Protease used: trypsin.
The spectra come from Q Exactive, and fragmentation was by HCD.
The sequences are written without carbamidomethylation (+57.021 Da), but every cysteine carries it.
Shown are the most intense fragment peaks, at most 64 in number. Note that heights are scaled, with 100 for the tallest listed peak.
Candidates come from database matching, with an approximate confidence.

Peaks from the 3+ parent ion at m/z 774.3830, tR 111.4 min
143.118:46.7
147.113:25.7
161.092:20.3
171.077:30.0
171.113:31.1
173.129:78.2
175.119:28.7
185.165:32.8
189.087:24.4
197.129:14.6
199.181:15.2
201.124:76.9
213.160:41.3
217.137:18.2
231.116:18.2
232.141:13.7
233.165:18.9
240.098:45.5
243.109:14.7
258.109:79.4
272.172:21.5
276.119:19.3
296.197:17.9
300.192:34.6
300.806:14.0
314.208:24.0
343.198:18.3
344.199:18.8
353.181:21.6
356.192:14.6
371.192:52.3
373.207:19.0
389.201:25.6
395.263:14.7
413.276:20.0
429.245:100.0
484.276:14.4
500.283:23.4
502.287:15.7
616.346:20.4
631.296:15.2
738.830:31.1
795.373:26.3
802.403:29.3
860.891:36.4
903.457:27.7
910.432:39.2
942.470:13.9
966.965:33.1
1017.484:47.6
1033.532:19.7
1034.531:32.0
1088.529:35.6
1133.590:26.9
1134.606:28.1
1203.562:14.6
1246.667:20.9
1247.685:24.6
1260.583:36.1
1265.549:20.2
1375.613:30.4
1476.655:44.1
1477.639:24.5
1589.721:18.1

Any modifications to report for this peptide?
None to report.

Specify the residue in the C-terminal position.
Lysine (K)

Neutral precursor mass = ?
Subtract 1.00728 from the m/z and multiply the result by 3: 2320.127 Da.

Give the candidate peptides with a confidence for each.
STSILVMLTDGDANTGESRPEK, 99%

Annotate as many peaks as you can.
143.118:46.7 [none]
147.113:25.7 [y1]
161.092:20.3 [a2]
171.077:30.0 [b2-H2O]
171.113:31.1 [none]
173.129:78.2 [int(SI-CO)]
175.119:28.7 [none]
185.165:32.8 [int(LV-CO)]
189.087:24.4 [b2]
197.129:14.6 [none]
199.181:15.2 [none]
201.124:76.9 [int(SI)]
213.160:41.3 [int(LV)]
217.137:18.2 [none]
231.116:18.2 [int(VM)]
232.141:13.7 [none]
233.165:18.9 [none]
240.098:45.5 [none]
243.109:14.7 [none]
258.109:79.4 [b3-H2O]
272.172:21.5 [none]
276.119:19.3 [b3]
296.197:17.9 [int(SIL-H2O)]
300.192:34.6 [none]
300.806:14.0 [none]
314.208:24.0 [int(SIL)]
343.198:18.3 [none]
344.199:18.8 [int(LVM)]
353.181:21.6 [none]
356.192:14.6 [none]
371.192:52.3 [b4-H2O]
373.207:19.0 [y3]
389.201:25.6 [b4]
395.263:14.7 [none]
413.276:20.0 [int(SILV)]
429.245:100.0 [none]
484.276:14.4 [b5-H2O]
500.283:23.4 [none]
502.287:15.7 [b5]
616.346:20.4 [y5]
631.296:15.2 [none]
738.830:31.1 [y14²⁺]
795.373:26.3 [y15²⁺]
802.403:29.3 [y7]
860.891:36.4 [y16²⁺]
903.457:27.7 [y8]
910.432:39.2 [y17²⁺]
942.470:13.9 [none]
966.965:33.1 [y18²⁺]
1017.484:47.6 [y9]
1033.532:19.7 [none]
1034.531:32.0 [none]
1088.529:35.6 [y10]
1133.590:26.9 [none]
1134.606:28.1 [none]
1203.562:14.6 [y11]
1246.667:20.9 [none]
1247.685:24.6 [none]
1260.583:36.1 [y12]
1265.549:20.2 [none]
1375.613:30.4 [y13]
1476.655:44.1 [y14]
1477.639:24.5 [none]
1589.721:18.1 [y15]

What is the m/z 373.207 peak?
m/z 373.207 is labelled y3, which refers to the last 3 residues (PEK), charge 1+.

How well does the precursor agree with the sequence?
Error +2.4 ppm vs. calculated m/z 774.3812.

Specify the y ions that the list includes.
y1, y3, y5, y7, y8, y9, y10, y11, y12, y13, y14, y15, y16, y17 and y18.